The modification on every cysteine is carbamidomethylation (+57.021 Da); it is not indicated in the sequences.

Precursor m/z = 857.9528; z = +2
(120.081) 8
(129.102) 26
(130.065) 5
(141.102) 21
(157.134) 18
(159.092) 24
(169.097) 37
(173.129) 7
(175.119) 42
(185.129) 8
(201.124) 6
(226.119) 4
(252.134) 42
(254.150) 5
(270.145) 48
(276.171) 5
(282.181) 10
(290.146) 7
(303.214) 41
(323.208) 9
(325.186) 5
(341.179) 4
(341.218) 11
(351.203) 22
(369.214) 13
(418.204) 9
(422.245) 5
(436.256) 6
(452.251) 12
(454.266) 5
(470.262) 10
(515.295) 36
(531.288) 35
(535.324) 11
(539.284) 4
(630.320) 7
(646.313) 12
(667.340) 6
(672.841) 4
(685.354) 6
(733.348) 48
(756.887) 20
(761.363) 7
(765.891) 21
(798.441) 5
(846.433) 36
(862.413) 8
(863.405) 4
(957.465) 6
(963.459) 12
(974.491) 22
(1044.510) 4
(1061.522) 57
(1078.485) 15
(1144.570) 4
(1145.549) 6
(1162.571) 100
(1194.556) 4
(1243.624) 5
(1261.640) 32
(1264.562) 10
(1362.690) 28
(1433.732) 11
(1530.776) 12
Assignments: 175.119: y1 +R, 290.146: y2 +D, 418.204: y3 +Q, 531.288: y4 +L, 646.313: y5 +D, 733.348: y6 +S, 846.433: y7 +I, 974.491: y8 +Q, 1061.522: y9 +S, 1162.571: y10 +T, 1261.640: y11 +V, 1362.690: y12 +T, 1433.732: y13 +A, 1530.776: y14 +P, 765.891: y14++, 185.129: b2 +AL, 282.181: b3 +P, 454.266: b5 +AT, 957.465: y8-NH3, 1144.570: y10-H2O, 1145.549: y10-NH3, 1243.624: y11-H2O, 672.841: y12-H2O++, 756.887: y14-H2O++, 436.256: b5-H2O, 535.324: b6-H2O, 157.134: a2, 141.102: internal PA-CO, 169.097: internal PA, 173.129: internal TV-CO, 201.124: internal TV, 252.134: internal PAT-H2O, 270.145: internal PAT, 369.214: internal PATV, 470.262: internal PATVT
Best candidate: ALPATVTSQISDLQDR (confidence 0.99)
Modified residues: none
Calculated mass: 1713.8897 Da
Error: +0.8 ppm
Bond coverage: 14 of 15
Species: Frankia alni

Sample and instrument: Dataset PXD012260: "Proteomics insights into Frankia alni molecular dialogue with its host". The material is from Frankia alni ACN14a. Conditions of this sample: strain: ACN14a. Digestion enzyme: trypsin. Tandem mass spectra were obtained on Q Exactive.